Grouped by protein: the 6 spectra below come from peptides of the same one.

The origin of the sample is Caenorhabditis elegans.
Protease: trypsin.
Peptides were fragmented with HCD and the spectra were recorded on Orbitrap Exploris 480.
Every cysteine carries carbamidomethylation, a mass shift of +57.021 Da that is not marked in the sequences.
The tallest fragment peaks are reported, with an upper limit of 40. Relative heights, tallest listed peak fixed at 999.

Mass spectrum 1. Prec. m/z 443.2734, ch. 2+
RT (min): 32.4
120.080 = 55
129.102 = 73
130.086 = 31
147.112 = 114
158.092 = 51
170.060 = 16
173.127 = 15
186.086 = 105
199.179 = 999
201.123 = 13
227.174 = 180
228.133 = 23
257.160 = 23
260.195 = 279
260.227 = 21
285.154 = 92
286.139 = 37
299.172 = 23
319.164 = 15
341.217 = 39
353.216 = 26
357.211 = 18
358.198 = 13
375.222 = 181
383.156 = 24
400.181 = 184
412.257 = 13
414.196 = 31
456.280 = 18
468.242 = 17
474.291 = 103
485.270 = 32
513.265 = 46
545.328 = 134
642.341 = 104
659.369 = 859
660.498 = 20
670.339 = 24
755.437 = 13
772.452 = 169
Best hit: LINAVDLK
Estimated probability: 99%
Peak labels:
y1-H2O: 129.102
y1-NH3: 130.086
y1: 147.112
internal-NA-CO: 158.092
internal-NA: 186.086
a2: 199.179
b2: 227.174
internal-IN: 228.133
y2: 260.195
internal-NAV: 285.154
internal-AVD: 286.139
internal-INA: 299.172
b3: 341.217
y3-H2O: 357.211
y3-NH3: 358.198
y3: 375.222
internal-NAVD: 400.181
b4: 412.257
y4-H2O: 456.280
y4: 474.291
y5: 545.328
y6-NH3: 642.341
y6: 659.369
y7: 772.452

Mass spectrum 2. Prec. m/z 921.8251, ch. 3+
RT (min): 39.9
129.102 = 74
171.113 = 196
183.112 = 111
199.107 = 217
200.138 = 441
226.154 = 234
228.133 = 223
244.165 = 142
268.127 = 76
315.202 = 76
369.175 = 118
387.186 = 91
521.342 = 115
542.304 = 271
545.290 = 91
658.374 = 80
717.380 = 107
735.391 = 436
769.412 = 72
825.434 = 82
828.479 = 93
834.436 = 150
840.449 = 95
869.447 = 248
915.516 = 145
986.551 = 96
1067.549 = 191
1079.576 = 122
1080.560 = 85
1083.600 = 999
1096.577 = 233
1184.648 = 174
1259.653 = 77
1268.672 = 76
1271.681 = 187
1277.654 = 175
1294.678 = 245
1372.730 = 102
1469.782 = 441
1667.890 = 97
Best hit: QVPKPVVSCTPTPTSTPASGIITEAPK
Estimated probability: 99%
Peak labels:
y1-H2O: 129.102
internal-GI: 171.113
internal-TP: 199.107
a2: 200.138
y2-H2O: 226.154
b2: 228.133
y2: 244.165
y3: 315.202
internal-TPTS: 387.186
internal-PKPVV: 521.342
y11 2+: 542.304
y5: 545.290
y6: 658.374
y15 2+: 735.391
y17-H2O 2+: 825.434
y8: 828.479
y17 2+: 834.436
y9: 915.516
y10: 986.551
y11: 1083.600
b10: 1096.577
y12: 1184.648
y25-H2O 2+: 1259.653
y25 2+: 1268.672
y13: 1271.681
b12-NH3: 1277.654
b12: 1294.678
y14: 1372.730
y15: 1469.782
y17: 1667.890

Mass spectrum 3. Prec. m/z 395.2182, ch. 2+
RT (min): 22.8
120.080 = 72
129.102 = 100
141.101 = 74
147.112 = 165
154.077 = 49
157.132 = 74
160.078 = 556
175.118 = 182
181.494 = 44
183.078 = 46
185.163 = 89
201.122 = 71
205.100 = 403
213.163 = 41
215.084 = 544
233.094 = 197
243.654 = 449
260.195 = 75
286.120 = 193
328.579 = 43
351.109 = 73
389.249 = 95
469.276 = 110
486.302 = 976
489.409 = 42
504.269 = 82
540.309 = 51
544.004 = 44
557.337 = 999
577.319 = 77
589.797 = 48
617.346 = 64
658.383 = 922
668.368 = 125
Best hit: MTAPTLR
Estimated probability: 99%
Peak labels:
y1: 175.118
a2: 205.100
b2-H2O: 215.084
b2: 233.094
y4 2+: 243.654
b3-H2O: 286.120
y3: 389.249
y4-NH3: 469.276
y4: 486.302
y5-NH3: 540.309
y5: 557.337
y6: 658.383

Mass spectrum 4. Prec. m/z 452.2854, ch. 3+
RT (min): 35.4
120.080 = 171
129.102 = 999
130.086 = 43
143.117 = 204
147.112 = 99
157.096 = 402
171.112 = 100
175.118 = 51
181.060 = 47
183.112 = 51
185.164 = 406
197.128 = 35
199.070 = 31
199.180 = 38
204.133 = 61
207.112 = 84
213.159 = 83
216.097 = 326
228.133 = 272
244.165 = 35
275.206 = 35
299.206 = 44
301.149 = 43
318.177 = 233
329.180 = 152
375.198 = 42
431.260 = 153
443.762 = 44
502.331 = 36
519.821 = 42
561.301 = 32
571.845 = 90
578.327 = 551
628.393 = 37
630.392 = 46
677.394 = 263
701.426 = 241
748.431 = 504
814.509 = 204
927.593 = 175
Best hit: VISQLIAQNLKK
Estimated probability: 99%
Peak labels:
y1-H2O: 129.102
y1-NH3: 130.086
y1: 147.112
a2: 185.164
b2: 213.159
y2: 275.206
internal-ISQ: 329.180
y4: 502.331
y9-NH3 2+: 519.821
y10 2+: 571.845
y5: 630.392
y6: 701.426
y7: 814.509
y8: 927.593

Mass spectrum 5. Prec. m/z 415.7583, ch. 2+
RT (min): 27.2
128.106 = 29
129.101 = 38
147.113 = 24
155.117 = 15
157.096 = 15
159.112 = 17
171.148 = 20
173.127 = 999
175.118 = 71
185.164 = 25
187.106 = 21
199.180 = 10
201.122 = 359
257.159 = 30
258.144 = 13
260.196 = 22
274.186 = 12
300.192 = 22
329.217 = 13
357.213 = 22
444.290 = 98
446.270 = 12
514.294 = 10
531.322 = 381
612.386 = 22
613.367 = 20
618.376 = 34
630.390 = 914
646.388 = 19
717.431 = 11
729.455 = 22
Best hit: TVVSGLVR
Estimated probability: 99%
Peak labels:
internal-VS-CO: 159.112
a2: 173.127
y1: 175.118
internal-VS: 187.106
b2: 201.122
y2-NH3: 257.159
internal-SGL: 258.144
y2: 274.186
b3: 300.192
internal-VSGL: 357.213
y4: 444.290
y5-NH3: 514.294
y5: 531.322
y6-NH3: 613.367
y6: 630.390
y7: 729.455

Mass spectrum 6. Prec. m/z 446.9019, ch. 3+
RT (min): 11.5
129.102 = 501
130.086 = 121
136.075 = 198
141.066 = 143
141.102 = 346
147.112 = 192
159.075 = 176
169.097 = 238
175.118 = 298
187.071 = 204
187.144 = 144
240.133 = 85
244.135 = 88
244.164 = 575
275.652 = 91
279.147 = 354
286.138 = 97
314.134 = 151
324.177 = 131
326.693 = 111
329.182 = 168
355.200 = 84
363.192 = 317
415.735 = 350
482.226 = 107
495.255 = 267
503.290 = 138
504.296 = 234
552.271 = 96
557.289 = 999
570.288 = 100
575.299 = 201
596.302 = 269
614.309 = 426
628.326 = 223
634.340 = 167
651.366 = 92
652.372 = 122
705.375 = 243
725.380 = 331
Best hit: KEAPSTPAPSEPK
Estimated probability: 99%
Peak labels:
y1-H2O: 129.102
y1-NH3: 130.086
internal-AP-CO: 141.102
y1: 147.112
internal-AP: 169.097
b2-H2O: 240.133
y2: 244.164
y5 2+: 279.147
internal-PST: 286.138
internal-PSE: 314.134
b3: 329.182
y7 2+: 363.192
b5-H2O: 495.255
y5: 557.289
b6-H2O: 596.302
b6: 614.309
y6: 628.326
y7: 725.380

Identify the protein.
Methionine--tRNA ligase, cytoplasmic (mars-1, Q20970).

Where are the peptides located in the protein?
LINAVDLK (195-202), VISQLIAQNLKK (639-650), QVPKPVVSCTPTPTSTPASGIITEAPK (695-721), KEAPSTPAPSEPK (722-734), TVVSGLVR (793-800), MTAPTLR (906-912).

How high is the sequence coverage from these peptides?
8% (75 of 917 residues).